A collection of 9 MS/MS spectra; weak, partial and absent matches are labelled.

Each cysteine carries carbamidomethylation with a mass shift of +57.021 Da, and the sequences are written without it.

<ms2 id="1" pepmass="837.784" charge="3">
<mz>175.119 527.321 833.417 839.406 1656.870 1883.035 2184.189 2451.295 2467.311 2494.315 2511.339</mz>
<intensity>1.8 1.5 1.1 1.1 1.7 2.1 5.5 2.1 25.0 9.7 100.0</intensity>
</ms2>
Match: TPEHFPIRRQCFLSLGALVNR (low)
Assigned peaks: y(1) 175.12, b(13)-NH3(2+) 833.42, y(16)-NH3 1883.04, y(18) 2184.19, precursor 2511.34

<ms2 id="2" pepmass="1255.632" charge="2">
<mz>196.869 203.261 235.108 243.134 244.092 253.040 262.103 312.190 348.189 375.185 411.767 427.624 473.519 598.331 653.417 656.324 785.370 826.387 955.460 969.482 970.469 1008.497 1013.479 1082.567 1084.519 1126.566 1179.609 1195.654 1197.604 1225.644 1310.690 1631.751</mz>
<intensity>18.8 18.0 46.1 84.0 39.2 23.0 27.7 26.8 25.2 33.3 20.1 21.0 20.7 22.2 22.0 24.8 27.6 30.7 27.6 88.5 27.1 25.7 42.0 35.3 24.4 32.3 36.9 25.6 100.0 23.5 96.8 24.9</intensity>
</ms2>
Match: DIPLTSEQELALLTDYVSFLEN (fairly high)
Calculated mass: 2509.2476 Da
Intensity explained: 37%
Assigned peaks: y(2)-H2O 244.09, y(2) 262.10, internal PLT 312.19, y(3) 375.19, internal PLTSEQ 656.32, b(9) 1013.48, b(10) 1126.57, b(11) 1197.60, b(12) 1310.69

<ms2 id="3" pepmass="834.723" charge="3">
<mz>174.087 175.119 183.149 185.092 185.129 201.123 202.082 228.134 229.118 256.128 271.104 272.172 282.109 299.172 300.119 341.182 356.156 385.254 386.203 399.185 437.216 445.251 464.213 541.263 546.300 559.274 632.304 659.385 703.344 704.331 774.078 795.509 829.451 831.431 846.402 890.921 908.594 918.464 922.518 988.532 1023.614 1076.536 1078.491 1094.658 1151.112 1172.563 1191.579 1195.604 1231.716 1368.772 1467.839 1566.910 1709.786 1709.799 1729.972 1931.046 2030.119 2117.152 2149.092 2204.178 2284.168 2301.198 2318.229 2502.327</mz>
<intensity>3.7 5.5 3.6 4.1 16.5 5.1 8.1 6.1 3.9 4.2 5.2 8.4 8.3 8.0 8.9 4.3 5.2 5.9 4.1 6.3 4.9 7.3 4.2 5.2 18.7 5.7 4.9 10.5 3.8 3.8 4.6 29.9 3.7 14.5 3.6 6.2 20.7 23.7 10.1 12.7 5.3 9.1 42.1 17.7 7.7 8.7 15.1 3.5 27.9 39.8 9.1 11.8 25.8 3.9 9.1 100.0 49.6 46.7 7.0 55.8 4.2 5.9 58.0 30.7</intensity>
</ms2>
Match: DTTVAAYAPSGNYICSGDITGNVR (fairly high)
Calculated mass: 2501.1493 Da
Intensity explained: 24%
Assigned peaks: y(1) 175.12, internal APS 256.13, b(3)-H2O 300.12, internal PSGN 356.16, internal ITGN 386.20, b(4)-H2O 399.19, y(4) 445.25, b(6)-H2O 541.26, y(5) 546.30, b(6) 559.27, internal PSGNYI 632.30, y(6) 659.39, b(7)-H2O 704.33, y(8) 831.43, y(16)-H2O(2+) 846.40, y(17)(2+) 890.92, y(9) 918.46, y(10) 1078.49, y(11) 1191.58, y(16) 1709.79

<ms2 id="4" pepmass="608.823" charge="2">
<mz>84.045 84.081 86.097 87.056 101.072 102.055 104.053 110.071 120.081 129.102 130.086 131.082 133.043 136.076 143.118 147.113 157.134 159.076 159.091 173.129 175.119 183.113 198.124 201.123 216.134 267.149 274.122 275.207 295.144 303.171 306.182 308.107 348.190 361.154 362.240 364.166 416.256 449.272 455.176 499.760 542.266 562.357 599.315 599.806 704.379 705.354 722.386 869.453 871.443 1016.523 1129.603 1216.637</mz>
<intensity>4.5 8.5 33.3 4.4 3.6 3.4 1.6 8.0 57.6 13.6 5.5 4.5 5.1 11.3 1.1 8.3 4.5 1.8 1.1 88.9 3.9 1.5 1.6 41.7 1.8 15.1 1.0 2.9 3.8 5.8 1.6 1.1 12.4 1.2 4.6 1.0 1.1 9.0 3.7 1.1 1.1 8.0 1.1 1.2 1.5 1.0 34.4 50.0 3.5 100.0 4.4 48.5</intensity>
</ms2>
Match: SLFFCLSSKK (high)
Calculated mass: 1215.6322 Da
Intensity explained: 89%
Assigned peaks: immonium K-NH3 84.08, immonium L/I 86.10, immonium F 120.08, y(1)-H2O 129.10, y(1)-NH3 130.09, immonium C(cam) 133.04, y(1) 147.11, a(2) 173.13, b(2)-H2O 183.11, internal SK-H2O 198.12, b(2) 201.12, internal SK 216.13, internal FF-CO 267.15, internal CL 274.12, y(2) 275.21, internal FF 295.14, internal FC 308.11, b(3) 348.19, internal CLS 361.15, y(3) 362.24, y(4) 449.27, internal FFC 455.18, y(8)-H2O(2+) 499.76, y(5) 562.36, y(6)-H2O 704.38, y(6)-NH3 705.35, y(6) 722.39, y(7) 869.45, y(8) 1016.52, y(9) 1129.60, precursor 1216.64

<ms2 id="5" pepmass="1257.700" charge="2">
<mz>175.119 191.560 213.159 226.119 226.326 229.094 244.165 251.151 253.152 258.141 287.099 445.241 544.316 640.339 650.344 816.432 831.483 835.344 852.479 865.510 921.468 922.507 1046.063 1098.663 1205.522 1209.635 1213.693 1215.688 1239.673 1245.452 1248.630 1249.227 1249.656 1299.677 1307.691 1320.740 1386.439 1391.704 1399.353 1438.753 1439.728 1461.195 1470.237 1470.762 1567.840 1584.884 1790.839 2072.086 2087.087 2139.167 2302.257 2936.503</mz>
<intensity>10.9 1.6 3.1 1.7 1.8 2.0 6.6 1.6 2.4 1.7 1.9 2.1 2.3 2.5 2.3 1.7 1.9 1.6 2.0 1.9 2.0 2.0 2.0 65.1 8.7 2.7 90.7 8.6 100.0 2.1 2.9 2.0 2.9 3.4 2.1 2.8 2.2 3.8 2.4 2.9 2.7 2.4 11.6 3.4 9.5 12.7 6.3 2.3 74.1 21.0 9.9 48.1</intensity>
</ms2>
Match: VIYPATVSVPFLGDRLELVSNPK (fairly high)
Calculated mass: 2513.3894 Da
Intensity explained: 12%
Assigned peaks: b(2) 213.16, y(2) 244.17, y(4) 445.24, b(5) 544.32, y(11)-H2O 1209.64, y(14)-NH3 1567.84, y(14) 1584.88, y(20) 2139.17, y(21) 2302.26

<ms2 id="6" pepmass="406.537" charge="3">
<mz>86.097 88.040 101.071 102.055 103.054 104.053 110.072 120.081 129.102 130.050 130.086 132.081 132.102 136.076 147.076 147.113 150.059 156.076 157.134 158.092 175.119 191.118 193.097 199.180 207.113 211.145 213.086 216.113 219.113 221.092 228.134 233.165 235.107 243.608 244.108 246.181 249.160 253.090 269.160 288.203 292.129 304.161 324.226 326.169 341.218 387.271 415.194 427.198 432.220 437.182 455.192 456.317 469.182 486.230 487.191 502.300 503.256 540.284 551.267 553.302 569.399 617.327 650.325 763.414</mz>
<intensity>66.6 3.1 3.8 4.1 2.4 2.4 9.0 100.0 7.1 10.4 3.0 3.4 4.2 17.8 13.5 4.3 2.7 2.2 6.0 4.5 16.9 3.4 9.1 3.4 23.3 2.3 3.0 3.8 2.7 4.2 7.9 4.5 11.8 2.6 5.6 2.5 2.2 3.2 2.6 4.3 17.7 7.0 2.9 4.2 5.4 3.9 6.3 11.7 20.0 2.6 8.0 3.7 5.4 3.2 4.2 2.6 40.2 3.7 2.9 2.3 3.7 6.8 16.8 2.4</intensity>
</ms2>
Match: SFGYIFAQER (high)
Calculated mass: 1216.5877 Da
Intensity explained: 70%
Assigned peaks: immonium L/I 86.10, immonium Q 101.07, immonium E 102.06, immonium F 120.08, immonium Y 136.08, y(1)-NH3 158.09, y(1) 175.12, internal FA-CO 191.12, internal GY-CO 193.10, a(2) 207.11, internal FA 219.11, internal GY 221.09, b(2) 235.11, b(3) 292.13, y(2) 304.16, y(3)-NH3 415.19, a(4) 427.20, y(3) 432.22, b(4)-H2O 437.18, b(4) 455.19, y(4)-NH3 486.23, y(4) 503.26, y(5) 650.33, y(6) 763.41

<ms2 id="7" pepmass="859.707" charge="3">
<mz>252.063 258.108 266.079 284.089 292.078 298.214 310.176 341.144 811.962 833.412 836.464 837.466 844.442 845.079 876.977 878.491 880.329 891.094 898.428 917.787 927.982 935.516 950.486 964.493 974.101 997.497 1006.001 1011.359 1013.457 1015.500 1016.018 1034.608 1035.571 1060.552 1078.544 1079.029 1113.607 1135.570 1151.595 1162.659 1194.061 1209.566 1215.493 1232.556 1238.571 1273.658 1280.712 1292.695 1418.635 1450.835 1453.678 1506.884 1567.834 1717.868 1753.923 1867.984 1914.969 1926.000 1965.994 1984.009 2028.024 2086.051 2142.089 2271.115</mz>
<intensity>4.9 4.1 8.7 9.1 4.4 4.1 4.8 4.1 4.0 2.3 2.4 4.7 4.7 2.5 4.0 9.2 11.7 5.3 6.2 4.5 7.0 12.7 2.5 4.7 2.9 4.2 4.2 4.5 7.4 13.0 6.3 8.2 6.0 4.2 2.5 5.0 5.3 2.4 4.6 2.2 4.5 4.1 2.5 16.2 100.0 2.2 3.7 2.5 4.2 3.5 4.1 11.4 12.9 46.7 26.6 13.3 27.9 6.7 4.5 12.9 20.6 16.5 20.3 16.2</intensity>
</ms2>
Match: MCSWSLDMLSQPQDSMELQYK (fairly high)
Calculated mass: 2576.1056 Da
Intensity explained: 25%
Assigned peaks: b(2) 292.08, y(2) 310.18, internal PQD 341.14, b(7) 880.33, y(7) 898.43, b(8) 1011.36, y(8) 1013.46, y(10) 1238.57, y(12) 1453.68

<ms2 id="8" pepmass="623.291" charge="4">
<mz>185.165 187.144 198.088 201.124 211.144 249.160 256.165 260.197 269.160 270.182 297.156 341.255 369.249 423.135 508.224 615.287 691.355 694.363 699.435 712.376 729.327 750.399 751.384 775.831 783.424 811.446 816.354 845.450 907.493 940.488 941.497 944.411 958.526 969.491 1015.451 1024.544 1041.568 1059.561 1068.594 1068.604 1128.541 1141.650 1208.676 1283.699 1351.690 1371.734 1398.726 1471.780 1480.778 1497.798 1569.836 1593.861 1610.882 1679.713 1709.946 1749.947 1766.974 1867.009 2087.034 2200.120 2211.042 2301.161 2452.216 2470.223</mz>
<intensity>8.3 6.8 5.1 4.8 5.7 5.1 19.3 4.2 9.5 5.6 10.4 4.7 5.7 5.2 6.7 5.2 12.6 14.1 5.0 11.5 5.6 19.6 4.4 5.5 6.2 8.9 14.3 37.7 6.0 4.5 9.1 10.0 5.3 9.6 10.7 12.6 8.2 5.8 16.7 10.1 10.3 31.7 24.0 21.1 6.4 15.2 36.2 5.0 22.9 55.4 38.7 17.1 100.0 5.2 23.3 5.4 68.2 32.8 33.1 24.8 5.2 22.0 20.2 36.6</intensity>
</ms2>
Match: VGRNPTSVECFDLAQSNSEHSR (fairly high)
Calculated mass: 2489.1353 Da
Intensity explained: 11%
Assigned peaks: y(9)(2+) 508.22, y(5) 615.29, b(7)-H2O 694.36, b(7) 712.38, y(6) 729.33, y(13)(2+) 775.83, b(8) 811.45, y(7) 816.35, b(9) 940.49, y(8) 944.41, y(9) 1015.45, y(10) 1128.54, y(14) 1679.71

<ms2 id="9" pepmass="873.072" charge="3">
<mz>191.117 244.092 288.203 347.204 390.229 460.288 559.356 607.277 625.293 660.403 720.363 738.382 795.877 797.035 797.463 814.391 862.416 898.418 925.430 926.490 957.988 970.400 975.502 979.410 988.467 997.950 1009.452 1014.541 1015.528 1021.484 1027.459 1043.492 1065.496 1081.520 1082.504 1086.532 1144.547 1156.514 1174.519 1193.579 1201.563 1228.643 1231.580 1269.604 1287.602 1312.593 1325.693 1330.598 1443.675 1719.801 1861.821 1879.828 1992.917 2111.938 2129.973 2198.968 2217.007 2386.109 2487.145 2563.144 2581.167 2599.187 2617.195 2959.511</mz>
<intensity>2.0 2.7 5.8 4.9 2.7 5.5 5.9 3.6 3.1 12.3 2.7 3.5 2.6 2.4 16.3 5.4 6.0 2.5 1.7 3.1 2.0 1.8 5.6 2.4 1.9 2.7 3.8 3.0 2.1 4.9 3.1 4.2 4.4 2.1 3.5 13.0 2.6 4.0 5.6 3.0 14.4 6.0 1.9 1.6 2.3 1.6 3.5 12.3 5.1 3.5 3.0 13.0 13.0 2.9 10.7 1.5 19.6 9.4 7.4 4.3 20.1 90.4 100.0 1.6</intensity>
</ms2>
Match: ETGLSHLCEFIEDCEHTVLATR (high)
Calculated mass: 2616.1948 Da
Intensity explained: 56%
Assigned peaks: y(3) 347.20, y(7)-H2O(2+) 390.23, y(4) 460.29, y(5) 559.36, b(6)-H2O 607.28, b(6) 625.29, y(6) 660.40, b(7)-H2O 720.36, b(7) 738.38, y(13)(2+) 795.88, y(7) 797.46, b(16)-H2O(2+) 970.40, b(16)(2+) 979.41, b(9) 1027.46, y(17)(2+) 1065.50, y(9) 1086.53, b(10)-H2O 1156.51, b(10) 1174.52, y(10) 1201.56, b(11)-H2O 1269.60, b(11) 1287.60, y(11)-H2O 1312.59, y(11) 1330.60, y(14) 1719.80, y(15)-H2O 1861.82, y(15) 1879.83, y(16) 1992.92, y(17) 2129.97, y(18) 2217.01, precursor 2617.20

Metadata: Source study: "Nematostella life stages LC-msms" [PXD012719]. The origin of the sample is Nematostella vectensis. Digested with trypsin. Instrument used: Q Exactive. These are deconvoluted peaks, so an ion of higher charge, the precursor included, can appear at its 1+ m/z.